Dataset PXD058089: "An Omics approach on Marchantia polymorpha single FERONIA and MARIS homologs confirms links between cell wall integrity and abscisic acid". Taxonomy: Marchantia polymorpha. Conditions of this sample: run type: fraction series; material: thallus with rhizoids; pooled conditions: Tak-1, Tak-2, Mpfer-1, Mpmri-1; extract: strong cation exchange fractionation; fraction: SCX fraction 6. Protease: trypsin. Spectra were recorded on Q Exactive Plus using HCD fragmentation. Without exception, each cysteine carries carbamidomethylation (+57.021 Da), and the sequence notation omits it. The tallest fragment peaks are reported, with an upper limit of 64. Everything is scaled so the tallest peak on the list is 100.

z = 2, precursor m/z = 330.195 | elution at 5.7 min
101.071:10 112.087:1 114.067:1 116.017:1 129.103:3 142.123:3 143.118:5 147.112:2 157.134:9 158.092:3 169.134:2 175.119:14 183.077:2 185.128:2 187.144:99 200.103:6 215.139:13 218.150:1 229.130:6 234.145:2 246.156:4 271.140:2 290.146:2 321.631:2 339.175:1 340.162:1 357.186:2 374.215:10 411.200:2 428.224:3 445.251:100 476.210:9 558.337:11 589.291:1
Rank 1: TIAAAGR (90%)
PTMs: none
Elemental formula: C27H50N10O9
Theoretical neutral mass: 658.3762 Da
Share of listed intensity explained: 82%
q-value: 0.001
From protein: Calmodulin-lysine N-methyltransferase (AXG93_838s1010, A0A176WU23)
Location: 48-54
Measured neutral mass: 658.375 Da
Order not fixed by the main ion series: A4-G6
Fragment ions: 112.087 immonium R-NH3; 157.134 internal-IA-CO; 158.092 y1-NH3; 175.119 y1; 185.128 internal-IA; 187.144 a2; 200.103 internal-AAG; 215.139 b2; 271.140 internal-AAAG; 357.186 y4-NH3; 374.215 y4; 428.224 y5-NH3; 445.251 y5; 558.337 y6